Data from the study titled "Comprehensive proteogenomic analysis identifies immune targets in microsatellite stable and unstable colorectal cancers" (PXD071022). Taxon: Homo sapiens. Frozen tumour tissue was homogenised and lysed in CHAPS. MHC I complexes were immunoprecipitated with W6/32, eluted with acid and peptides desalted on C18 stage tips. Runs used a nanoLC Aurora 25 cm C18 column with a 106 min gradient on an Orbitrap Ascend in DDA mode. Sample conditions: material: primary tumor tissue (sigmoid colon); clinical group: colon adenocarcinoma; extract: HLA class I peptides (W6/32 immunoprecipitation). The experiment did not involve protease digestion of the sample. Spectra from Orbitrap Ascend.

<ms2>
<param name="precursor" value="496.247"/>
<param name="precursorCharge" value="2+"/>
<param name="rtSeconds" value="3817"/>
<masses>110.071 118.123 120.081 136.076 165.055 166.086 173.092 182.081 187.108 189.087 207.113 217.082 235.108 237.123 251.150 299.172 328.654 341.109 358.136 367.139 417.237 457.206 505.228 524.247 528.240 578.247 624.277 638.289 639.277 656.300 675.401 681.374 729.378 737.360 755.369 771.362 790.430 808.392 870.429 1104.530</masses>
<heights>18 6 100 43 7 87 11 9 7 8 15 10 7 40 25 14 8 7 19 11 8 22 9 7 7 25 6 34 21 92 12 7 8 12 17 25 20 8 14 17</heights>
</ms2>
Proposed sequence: QAVGGQDVAF
Match probability: 90%
Also possible: none in contention
Mods: none
Theoretical neutral mass: 990.4771 Da
Matched intensity: 55%
Measured neutral mass: 990.479 Da
Stretches of unproven order: Q1-V3, G4-D7
What each peak is: F immonium = 120.081, y1 = 166.086, y2 = 237.123, b3 = 299.172, int(GGQD) = 358.136, b6-NH3 = 524.247, b7-H2O = 638.289, b7-NH3 = 639.277, b7 = 656.300, b8-H2O = 737.360, b8 = 755.369, b9-H2O = 808.392